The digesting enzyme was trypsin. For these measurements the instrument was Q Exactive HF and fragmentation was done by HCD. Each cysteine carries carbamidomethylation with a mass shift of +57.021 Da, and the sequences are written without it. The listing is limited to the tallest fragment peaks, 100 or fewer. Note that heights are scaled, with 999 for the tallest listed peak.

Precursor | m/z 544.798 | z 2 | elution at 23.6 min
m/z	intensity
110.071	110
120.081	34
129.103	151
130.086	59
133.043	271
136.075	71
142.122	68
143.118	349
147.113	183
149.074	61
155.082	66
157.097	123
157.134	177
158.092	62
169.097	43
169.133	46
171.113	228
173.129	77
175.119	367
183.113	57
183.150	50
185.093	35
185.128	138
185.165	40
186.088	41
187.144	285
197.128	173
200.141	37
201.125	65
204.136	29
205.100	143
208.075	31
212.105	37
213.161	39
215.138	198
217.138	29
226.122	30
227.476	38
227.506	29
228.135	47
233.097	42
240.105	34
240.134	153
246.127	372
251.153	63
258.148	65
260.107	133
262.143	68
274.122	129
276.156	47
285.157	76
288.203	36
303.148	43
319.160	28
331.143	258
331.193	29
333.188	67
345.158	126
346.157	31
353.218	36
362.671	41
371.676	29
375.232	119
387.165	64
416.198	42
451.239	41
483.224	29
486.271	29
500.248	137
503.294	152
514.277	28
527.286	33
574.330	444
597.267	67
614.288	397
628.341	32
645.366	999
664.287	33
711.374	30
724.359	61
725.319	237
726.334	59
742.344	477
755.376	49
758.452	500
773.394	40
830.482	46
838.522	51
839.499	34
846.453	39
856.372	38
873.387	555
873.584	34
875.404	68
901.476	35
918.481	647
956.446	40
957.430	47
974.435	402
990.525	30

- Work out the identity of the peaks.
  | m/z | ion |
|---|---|
| 133.043 | immonium C(cam) |
| 143.118 | a2 |
| 158.092 | y1-NH3 |
| 171.113 | b2 |
| 175.119 | y1 |
| 288.203 | y2 |
| 303.148 | a3 |
| 331.143 | b3 |
| 345.158 | CLA internal |
| 375.232 | y3 |
| 416.198 | CLAA internal |
| 486.271 | y4-NH3 |
| 503.294 | y4 |
| 574.330 | y5 |
| 628.341 | y6-NH3 |
| 645.366 | y6 |
| 758.452 | y7 |
| 918.481 | y8 |

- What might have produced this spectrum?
  AVCLAAQSIR
Confidence in the match: near certain, 99%
Runners-up: -